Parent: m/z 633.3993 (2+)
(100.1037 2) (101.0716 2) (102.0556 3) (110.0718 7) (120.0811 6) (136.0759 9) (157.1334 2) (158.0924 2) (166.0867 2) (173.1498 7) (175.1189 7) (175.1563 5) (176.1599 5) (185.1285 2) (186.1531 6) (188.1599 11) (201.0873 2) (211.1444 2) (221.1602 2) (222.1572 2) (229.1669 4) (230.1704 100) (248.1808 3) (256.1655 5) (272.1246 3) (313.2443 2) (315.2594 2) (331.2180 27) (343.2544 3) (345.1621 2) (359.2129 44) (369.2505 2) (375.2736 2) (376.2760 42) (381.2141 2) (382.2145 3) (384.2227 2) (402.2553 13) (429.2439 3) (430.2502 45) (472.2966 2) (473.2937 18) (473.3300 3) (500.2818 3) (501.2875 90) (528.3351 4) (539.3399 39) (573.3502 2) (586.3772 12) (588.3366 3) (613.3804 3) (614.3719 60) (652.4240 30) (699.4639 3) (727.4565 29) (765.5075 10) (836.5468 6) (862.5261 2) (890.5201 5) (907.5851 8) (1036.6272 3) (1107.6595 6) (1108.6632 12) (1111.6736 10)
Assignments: intact tag (230.1704), b3 (501.2875), b4 (614.3719), b2 (430.2502), b1 (359.2129), y1 (376.2760), y2 (539.3399), y3 (652.4240), b5 (727.4565), a1 (331.2180), a3 (473.2937), a2 (402.2553), a4 (586.3772), y4 (765.5075), imm. Y (136.0759), y6 (907.5851), y5 (836.5468), b6 (890.5201), internal-AAI (256.1655), imm. E (102.0556), a5 (699.4639), internal-AI (185.1285), internal-AAIL (369.2505), internal-AI-CO (157.1334), a6 (862.5261)
Peptide: (tmt)-EAAILYK(tmt)
Confidence: 0.99
Modified residues: a TMT 6/10/11-plex tag on the N-terminus and a TMT 6/10/11-plex tag on K7
Precursor mass error: +3.5 ppm
Bonds covered: 6 of 6
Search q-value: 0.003
Protein: Titin (Ttn, A2ASS6)
Position in protein: 33725-33731
Protein's organism: Mus musculus
Precursor neutral mass: 1264.784 Da
Stretches of unproven order: none

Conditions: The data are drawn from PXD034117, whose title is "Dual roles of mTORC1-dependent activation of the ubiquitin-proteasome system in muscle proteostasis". organism=Mus musculus. Conditions of this sample: material: skeletal muscle. The protease used was trypsin. Spectra from Q Exactive HF.